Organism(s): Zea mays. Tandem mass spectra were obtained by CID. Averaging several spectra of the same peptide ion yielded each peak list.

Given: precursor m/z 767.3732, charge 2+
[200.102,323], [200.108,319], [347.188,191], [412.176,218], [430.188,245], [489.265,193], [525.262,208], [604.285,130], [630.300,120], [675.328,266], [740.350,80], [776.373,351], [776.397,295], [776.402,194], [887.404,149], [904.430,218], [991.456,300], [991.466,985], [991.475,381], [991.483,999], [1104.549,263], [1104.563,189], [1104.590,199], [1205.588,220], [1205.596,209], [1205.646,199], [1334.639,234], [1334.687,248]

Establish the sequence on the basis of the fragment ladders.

The neutral mass calculated from the precursor m/z 767.3732 and charge 2+ is 1532.732 Da.

The y-ion series, read from the C-terminus, with a start of 19.018 (water plus a proton):
y ion 347.188: +328.170 = an open gap
y ion 489.265: +142.077 = maybe A + A
y ion 604.285: +115.020 = D
y ion 675.328: +71.043 = A
y ion 776.373: +101.045 = T
y ion 904.430: +128.057 = Q
y ion 991.466: +87.036 = S
y ion 1104.549: +113.083 = L/I
y ion 1205.596: +101.047 = T
y ion 1334.639: +129.043 = E
The last y ion falls 199.10 short of MH+, which corresponds to a gap that fits A + Q (order open)

b ions, from the N-terminus, starting at a proton (1.007):
b2 200.102: +199.095 = a gap that fits A + Q (order open)
b4 430.188: +230.086 = a gap that fits E + T (order open)
b6 630.300: +200.112 = a gap that fits L/I + S, or T + V (order open)

The steps fix (199.095 Da)ETLSQTAD(142.077 Da)(328.170 Da), where a mass stands for residues that they leave open. Each L may be isoleucine.

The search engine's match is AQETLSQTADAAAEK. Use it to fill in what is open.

- AQ: calculated 199.096, observed 199.095
- AA: calculated 142.074, observed 142.077
- AEK: calculated 328.175, observed 328.170
Its calculated mass is 1532.732 Da, and the precursor gives 1532.732.

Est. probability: 0.99
Ions assigned:
200.102: b2
347.188: y3
412.176: b4-H2O
430.188: b4
489.265: y5
525.262: b5-H2O
604.285: y6
630.300: b6
675.328: y7
740.350: b7-H2O
776.373: y8
887.404: y9-NH3
904.430: y9
991.466: y10
1104.549: y11
1205.596: y12
1334.639: y13